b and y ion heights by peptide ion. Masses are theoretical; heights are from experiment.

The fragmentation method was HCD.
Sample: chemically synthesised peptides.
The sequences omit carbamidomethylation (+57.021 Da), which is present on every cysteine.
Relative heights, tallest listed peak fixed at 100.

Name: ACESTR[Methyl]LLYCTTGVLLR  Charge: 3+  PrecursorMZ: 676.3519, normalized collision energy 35
- 175.119   22 y1
- 232.075   30 b2
- 288.203   4 y2
- 360.161   15 b6^2+
- 361.118   4 b3
- 401.287   12 y3
- 416.703   4 b7^2+
- 500.355   5 y4
- 557.377   46 y5
- 658.425   46 y6
- 719.314   11 b6
- 739.929   4 y12^2+
- 759.472   52 y7
- 790.453   14 y13^2+
- 832.398   14 b7
- 833.969   44 y14^2+
- 898.490   100 y15^2+
- 919.503   48 y8
- 945.482   30 b8
- 978.506   4 y16^2+
- 1082.566   44 y9
- 1108.546   15 b9
- 1195.650   9 y10

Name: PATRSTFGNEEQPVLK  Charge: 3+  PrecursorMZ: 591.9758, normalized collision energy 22
- 456.318   50 y4
- 531.254   100 b10^2+
- 595.775   50 b11^2+
- 659.805   50 b12^2+
- 713.419   100 y6
- 803.415   50 y14^2+
- 838.934   50 y15^2+

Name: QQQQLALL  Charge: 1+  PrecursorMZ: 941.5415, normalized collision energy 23
- 257.124   16 b2
- 385.183   20 b3
- 513.242   21 b4
- 557.366   7 y5
- 626.326   56 b5
- 685.424   16 y6
- 697.363   85 b6
- 810.447   100 b7

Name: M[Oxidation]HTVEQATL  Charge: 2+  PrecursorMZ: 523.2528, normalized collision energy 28
- 132.102   31 y1
- 233.150   77 y2
- 285.102   25 b2
- 304.187   4 y3
- 307.634   6 b5^2+
- 371.663   33 b6^2+
- 386.149   12 b3
- 407.182   30 b7^2+
- 432.245   2 y4
- 457.705   30 b8^2+
- 485.218   18 b4
- 614.260   38 b5
- 742.319   65 b6
- 813.356   100 b7
- 914.404   15 b8

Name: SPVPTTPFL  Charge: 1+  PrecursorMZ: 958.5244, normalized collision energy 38
- 185.092   56 b2
- 279.170   50 y2
- 284.160   32 b3
- 376.223   100 y3
- 381.213   10 b4
- 477.271   20 y4
- 482.261   3 b5
- 583.309   2 b6
- 675.371   7 y6

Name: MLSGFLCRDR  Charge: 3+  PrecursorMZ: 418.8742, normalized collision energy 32
- 175.119   23 y1
- 245.132   4 b2
- 290.146   3 y2
- 360.185   3 y5^2+
- 433.719   4 y6^2+
- 462.229   12 y7^2+
- 505.745   100 y8^2+
- 562.287   45 y9^2+

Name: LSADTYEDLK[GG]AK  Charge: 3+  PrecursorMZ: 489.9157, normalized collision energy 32
- 147.113   34 y1
- 201.123   31 b2
- 218.150   32 y2
- 287.190   3 y4^2+
- 387.187   12 b4
- 460.288   88 y3
- 488.235   22 b5
- 490.756   4 y7^2+
- 573.372   39 y4
- 598.793   4 y9^2+
- 651.298   6 b6
- 688.399   100 y5
- 780.341   2 b7
- 817.441   82 y6
- 895.368   7 b8
- 980.505   35 y7
- 1081.552   10 y8
- 1196.579   10 y9

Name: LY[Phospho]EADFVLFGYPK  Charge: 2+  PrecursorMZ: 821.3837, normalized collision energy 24
- 147.113   6 y1
- 244.166   74 y2
- 357.121   99 b2
- 407.229   22 y3
- 464.250   48 y4
- 486.164   65 b3
- 557.201   42 b4
- 611.319   49 y5
- 672.228   45 b5
- 724.403   79 y6
- 819.296   23 b6
- 823.471   53 y7
- 918.365   30 b7
- 970.540   48 y8
- 1031.448   22 b8
- 1085.567   70 y9
- 1156.604   68 y10
- 1178.517   20 b9
- 1235.538   10 b10
- 1285.646   100 y11
- 1398.602   21 b11
- 1528.676   20 y12